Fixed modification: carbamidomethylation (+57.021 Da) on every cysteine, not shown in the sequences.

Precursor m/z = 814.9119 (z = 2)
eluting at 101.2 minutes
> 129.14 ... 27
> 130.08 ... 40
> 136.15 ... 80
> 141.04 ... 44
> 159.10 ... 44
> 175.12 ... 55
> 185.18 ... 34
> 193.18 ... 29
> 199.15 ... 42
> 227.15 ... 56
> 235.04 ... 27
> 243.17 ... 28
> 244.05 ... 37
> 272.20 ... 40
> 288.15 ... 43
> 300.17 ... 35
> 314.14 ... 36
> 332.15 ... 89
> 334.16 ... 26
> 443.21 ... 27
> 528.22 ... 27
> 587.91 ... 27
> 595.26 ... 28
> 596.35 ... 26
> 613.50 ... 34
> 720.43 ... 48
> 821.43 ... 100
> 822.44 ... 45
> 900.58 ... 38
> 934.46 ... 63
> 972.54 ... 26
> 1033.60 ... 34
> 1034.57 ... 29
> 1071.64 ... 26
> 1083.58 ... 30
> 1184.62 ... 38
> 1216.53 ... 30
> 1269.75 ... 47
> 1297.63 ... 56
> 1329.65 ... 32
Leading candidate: IWLDEIEREIPES (prob. 99%)
Mods: none
Source protein: Glutamine-dependent NAD(+) synthetase (nadE, I7GDU2)
Location: 668-680
Neutral mass: 1627.809 Da
Labelled peaks: 159.10 [imm W], 235.04 [y2], 272.20 [a2], 300.17 [b2], 314.14 [y3-H2O], 332.15 [y3], 528.22 [b4], 972.54 [y8], 1083.58 [y9-H2O], 1184.62 [b9], 1216.53 [y10], 1297.63 [b10], 1329.65 [y11]

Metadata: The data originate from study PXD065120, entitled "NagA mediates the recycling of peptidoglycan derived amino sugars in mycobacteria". Material from Mycolicibacterium smegmatis was analysed. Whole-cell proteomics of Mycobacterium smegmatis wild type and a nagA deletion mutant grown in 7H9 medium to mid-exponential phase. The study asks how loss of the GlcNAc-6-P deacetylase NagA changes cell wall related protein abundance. Conditions of this sample: material: whole cells; medium: Middlebrook 7H9; time: mid-exponential phase (OD600 0.8); genotype: nagA deletion mutant. Digestion of the proteins employed trypsin. MS instrument: Orbitrap Fusion. Fragment m/z values are accurate only to about 0.5.